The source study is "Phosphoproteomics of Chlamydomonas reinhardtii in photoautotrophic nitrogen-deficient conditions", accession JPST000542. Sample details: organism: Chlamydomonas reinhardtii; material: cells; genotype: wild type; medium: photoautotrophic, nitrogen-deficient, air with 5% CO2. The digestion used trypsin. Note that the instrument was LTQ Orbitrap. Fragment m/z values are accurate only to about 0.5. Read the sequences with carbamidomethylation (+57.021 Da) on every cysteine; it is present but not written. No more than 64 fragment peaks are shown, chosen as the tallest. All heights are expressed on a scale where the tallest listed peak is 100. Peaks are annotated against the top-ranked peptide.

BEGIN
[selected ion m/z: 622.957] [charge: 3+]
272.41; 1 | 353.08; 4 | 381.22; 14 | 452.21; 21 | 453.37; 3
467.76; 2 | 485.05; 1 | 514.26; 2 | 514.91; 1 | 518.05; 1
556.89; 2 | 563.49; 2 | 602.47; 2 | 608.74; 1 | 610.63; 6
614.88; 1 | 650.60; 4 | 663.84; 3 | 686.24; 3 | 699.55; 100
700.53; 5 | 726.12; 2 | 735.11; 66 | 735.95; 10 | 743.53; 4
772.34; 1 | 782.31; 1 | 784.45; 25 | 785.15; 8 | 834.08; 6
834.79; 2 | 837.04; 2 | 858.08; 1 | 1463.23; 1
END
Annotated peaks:
mz,ion
353.08,y5 2+
699.55,y11 2+
735.11,y12 2+
784.45,y13 2+
834.08,y14 2+
785.15,y14-H3PO4 2+
381.22,b4-H2O
452.21,b5-H2O
453.37,b5-H2O 13C
Rank 1: EAVVAPVTS[+79.9663]TQDEERR
P(correct): 45%
Close rivals: EAVVAPVT[+79.9663]STQDEERR (30%); EAVVAPVTST[+79.9663]QDEERR (15%)
Measured neutral mass: 1865.849 Da